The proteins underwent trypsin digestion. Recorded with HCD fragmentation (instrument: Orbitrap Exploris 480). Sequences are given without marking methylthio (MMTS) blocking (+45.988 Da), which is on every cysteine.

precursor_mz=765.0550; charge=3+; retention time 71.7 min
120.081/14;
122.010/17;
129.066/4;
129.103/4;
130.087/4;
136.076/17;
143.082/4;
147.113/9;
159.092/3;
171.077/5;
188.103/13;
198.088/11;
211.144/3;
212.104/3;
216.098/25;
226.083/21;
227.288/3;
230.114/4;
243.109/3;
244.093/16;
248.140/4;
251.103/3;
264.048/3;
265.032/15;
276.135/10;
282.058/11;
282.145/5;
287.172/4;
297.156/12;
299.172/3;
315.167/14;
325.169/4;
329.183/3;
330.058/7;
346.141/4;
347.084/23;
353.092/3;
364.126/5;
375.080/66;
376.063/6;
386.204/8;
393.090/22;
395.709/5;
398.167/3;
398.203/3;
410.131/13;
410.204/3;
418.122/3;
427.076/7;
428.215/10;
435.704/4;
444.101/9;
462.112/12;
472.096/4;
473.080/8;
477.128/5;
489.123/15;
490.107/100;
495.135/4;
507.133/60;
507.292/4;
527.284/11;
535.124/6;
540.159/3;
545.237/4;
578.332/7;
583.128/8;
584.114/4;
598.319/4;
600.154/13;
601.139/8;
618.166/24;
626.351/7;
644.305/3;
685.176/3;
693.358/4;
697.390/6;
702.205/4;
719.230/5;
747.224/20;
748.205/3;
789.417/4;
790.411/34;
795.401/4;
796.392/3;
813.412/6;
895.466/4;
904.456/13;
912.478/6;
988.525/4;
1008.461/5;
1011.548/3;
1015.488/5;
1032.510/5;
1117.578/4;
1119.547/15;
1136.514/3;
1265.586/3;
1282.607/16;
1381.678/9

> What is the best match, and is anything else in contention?
NTVAPTTQVVYSQNPDANFVK
ID confidence: 99%
Next best: -

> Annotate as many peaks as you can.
{"imm(F)": 120.081, "y1-H2O": 129.103, "y1-NH3": 130.087, "imm(Y)": 136.076, "y1": 147.113, "a2": 188.103, "b2-H2O": 198.088, "b2": 216.098, "a3": 287.172, "b3-H2O": 297.156, "b3": 315.167, "internal-TQV": 329.183, "b4": 386.204, "y7^2": 395.709, "internal-NPDA": 398.167, "internal-PTTQ": 428.215, "y4": 507.292, "internal-PTTQV": 527.284, "internal-PDANF": 545.237, "y5": 578.332, "internal-PTTQVV": 626.351, "internal-PDANFV": 644.305, "y6": 693.358, "y7": 790.411, "b8-H2O": 795.401, "b8-NH3": 796.392, "b8": 813.412, "y8": 904.456, "b9": 912.478, "b10": 1011.548, "y9-NH3": 1015.488, "y9": 1032.510, "y10": 1119.547, "y11-NH3": 1265.586, "y11": 1282.607, "y12": 1381.678}

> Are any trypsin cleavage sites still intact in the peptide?
Zero missed sites.

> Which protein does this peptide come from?
Glycosyl hydrolase family protein (BGLC1, A0A1P8BG25), residues 551 to 571 (other genes whose proteins hold it: 1).

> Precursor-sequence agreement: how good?
Against the calculated m/z of 765.0535, the error is +2.0 ppm.